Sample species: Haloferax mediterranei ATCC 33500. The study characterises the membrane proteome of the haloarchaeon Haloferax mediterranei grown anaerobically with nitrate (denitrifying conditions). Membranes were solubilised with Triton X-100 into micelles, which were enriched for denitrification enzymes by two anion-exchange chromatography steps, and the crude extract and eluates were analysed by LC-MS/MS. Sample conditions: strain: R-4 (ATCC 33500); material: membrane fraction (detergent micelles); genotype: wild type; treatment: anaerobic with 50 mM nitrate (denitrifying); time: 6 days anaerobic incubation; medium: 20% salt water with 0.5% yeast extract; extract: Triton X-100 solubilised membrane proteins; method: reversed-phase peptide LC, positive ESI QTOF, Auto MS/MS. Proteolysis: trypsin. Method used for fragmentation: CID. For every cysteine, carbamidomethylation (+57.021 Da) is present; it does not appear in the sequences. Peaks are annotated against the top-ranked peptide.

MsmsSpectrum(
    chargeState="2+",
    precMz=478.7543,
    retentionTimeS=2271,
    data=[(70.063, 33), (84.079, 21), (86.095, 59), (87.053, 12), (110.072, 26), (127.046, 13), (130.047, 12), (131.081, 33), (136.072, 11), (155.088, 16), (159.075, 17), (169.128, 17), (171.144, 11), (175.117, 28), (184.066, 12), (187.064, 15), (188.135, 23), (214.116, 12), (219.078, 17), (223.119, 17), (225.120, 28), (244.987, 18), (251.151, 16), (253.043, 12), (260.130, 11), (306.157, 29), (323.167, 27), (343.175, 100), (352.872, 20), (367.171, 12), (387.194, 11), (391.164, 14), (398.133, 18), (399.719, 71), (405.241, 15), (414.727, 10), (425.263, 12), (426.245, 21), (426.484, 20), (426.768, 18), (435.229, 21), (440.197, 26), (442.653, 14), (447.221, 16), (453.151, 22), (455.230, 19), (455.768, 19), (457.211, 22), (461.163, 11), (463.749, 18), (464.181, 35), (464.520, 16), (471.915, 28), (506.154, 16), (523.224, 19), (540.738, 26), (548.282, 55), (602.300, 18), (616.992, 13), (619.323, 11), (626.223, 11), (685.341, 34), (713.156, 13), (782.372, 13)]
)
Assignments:
86.095  immonium L/I
110.072  immonium H
131.081  a2
159.075  b2
175.117  y1
306.157  y2
343.175  y5(2+)
399.719  y6(2+)
435.229  y7(2+)
548.282  y4
685.341  y5
782.372  b7
Candidates, best first: {"SALHLEMR": "very high, 98%"}
Mods: none
Precursor error: +3.2 ppm
Matched intensity: 35%
Bond coverage: 6 of 7
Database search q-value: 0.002
Protein's organism: Haloferax mediterranei
Precursor neutral mass: 955.494 Da
Residues whose order the peaks leave open: L5-E6